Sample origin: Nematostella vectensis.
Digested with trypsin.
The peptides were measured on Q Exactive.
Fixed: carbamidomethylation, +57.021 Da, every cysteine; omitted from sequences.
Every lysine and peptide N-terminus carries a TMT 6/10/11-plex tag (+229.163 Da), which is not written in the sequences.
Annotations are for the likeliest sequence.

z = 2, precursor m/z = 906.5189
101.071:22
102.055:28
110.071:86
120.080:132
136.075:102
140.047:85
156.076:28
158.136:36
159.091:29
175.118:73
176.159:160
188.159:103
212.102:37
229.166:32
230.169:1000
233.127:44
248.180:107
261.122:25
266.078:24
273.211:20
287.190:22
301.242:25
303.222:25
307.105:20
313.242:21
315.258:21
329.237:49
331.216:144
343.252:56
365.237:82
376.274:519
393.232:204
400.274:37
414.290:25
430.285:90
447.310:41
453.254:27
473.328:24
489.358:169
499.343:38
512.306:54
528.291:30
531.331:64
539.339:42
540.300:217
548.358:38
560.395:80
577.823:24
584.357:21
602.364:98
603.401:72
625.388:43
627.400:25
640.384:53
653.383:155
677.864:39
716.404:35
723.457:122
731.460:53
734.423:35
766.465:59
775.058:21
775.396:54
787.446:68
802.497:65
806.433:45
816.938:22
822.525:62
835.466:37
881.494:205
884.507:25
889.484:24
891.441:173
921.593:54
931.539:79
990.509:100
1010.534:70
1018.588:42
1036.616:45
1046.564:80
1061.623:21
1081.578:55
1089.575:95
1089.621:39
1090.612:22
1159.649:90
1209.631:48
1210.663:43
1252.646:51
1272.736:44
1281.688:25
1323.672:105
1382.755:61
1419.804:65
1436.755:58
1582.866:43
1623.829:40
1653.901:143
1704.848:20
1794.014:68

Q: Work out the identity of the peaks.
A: {"imm Q": 101.071, "imm E": 102.055, "imm F": 120.080, "imm Y": 136.075, "tag ion": 230.169, "a1+": 365.237, "y1+": 376.274, "b1+": 393.232, "y2+": 489.358, "a2+": 512.306, "b2+": 540.300, "y3+": 603.401, "a3+": 625.388, "b3+": 653.383, "y4+": 731.460, "b4+": 766.465, "y5+": 802.497, "b5+": 881.494, "y6+": 931.539, "b6+": 1010.534, "y7+": 1046.564, "b7+": 1081.578, "y8+": 1159.649, "b8+": 1209.631, "y9+": 1272.736, "b9+": 1323.672, "y10+": 1419.804, "b10+": 1436.755}

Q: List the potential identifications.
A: YFILDEAQNIK (0.99)

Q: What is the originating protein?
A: Uncharacterized protein (NEMVEDRAFT_v1g111040, A7SAK3), residues 162 to 172.

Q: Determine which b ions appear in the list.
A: b1, b2, b3, b4, b5, b6, b7, b8, b9 and b10.